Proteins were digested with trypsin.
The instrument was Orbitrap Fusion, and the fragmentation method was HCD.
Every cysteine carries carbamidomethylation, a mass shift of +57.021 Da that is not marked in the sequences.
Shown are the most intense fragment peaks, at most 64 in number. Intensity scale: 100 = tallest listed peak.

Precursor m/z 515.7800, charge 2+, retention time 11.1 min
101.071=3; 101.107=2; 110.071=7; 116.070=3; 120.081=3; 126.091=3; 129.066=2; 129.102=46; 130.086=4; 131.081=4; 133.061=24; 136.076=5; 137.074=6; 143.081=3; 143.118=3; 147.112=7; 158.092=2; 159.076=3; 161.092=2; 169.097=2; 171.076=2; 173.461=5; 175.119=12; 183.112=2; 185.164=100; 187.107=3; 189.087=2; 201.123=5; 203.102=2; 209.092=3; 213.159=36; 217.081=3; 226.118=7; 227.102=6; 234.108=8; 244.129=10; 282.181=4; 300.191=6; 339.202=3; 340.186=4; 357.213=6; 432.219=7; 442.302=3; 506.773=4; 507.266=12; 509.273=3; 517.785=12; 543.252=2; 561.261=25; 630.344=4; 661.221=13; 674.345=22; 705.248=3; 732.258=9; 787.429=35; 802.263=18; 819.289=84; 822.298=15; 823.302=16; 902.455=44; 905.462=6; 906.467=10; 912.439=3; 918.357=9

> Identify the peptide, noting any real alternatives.
KDLIEQER, 0.99

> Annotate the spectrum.
175.12 y1; 432.22 y3; 561.26 y4; 674.35 y5; 787.43 y6; 902.46 y7; 244.13 b2; 357.21 b3; 158.09 y1-NH3; 543.25 y4-H2O; 226.12 b2-H2O; 227.10 b2-NH3; 339.20 b3-H2O; 340.19 b3-NH3; 101.11 a1; 506.77 prec-H2O^2+; 507.27 prec-NH3^2+; 101.07 imm(Q)

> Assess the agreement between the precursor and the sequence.
The calculated m/z comes out at 515.7800, for an error of 0.0 ppm.

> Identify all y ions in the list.
y1, y3, y4, y5, y6 and y7.